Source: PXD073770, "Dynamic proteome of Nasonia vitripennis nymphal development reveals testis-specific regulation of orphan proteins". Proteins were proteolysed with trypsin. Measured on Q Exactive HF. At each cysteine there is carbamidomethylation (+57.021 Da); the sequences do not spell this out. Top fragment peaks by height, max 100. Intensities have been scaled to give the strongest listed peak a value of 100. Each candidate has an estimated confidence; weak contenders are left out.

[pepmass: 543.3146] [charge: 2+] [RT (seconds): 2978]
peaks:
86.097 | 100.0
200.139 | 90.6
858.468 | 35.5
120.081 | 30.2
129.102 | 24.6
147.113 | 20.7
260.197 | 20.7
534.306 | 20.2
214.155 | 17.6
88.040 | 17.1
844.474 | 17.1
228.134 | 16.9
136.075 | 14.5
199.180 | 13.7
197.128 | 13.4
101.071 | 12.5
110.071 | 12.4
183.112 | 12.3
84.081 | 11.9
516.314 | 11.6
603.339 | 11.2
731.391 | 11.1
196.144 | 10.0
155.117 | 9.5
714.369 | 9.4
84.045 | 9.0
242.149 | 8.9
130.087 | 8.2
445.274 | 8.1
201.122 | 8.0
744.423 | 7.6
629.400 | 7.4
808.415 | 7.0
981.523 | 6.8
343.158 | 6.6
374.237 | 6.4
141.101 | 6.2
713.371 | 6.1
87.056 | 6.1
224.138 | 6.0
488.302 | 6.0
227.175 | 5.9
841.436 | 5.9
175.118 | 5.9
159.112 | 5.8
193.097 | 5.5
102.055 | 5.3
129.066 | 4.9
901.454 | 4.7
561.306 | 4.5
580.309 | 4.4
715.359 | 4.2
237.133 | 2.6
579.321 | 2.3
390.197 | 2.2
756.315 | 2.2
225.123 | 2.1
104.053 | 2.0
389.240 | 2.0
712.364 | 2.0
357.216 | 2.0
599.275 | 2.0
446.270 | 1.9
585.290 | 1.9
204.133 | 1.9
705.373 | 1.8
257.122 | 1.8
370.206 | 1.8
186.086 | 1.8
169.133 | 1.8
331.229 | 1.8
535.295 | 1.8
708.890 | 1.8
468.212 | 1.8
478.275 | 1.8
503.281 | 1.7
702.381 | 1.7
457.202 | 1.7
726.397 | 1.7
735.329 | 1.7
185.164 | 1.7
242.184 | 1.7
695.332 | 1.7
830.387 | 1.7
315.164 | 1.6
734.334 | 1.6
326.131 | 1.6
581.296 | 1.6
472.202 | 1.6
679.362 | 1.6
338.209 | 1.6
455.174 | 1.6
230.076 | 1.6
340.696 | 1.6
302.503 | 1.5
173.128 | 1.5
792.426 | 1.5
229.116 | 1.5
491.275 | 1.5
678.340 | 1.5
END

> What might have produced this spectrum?
QIIQDVELK, almost certain, 99%

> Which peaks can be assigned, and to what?
84.05 [imm E-H2O], 84.08 [imm K-NH3], 86.10 [imm L/I], 88.04 [imm D], 101.07 [a(1)], 102.06 [imm E], 129.10 [y(1)-H2O], 130.09 [y(1)-NH3], 147.11 [y(1)], 214.16 [a(2)], 224.14 [b(2)-H2O], 225.12 [b(2)-NH3], 242.15 [b(2)], 242.18 [y(2)-H2O], 260.20 [y(2)], 338.21 [b(3)-NH3], 343.16 [internal-QDV], 389.24 [y(3)], 472.20 [internal-QDVE], 488.30 [y(4)], 534.31 [prec-H2O 2+], 580.31 [b(5)-H2O], 581.30 [b(5)-NH3], 603.34 [y(5)], 713.37 [y(6)-H2O], 714.37 [y(6)-NH3], 731.39 [y(6)], 808.42 [b(7)-H2O], 844.47 [y(7)]
Probable second peptide in the scan: NINDLAANIK, charge 2, m/z 543.30; its peaks: 228.13 [b(2)], 374.24 [y(3)], 445.27 [y(4)], 457.20 [b(4)], 516.31 [y(5)], 629.40 [y(6)], 712.36 [b(7)], 744.42 [y(7)], 858.47 [y(8)]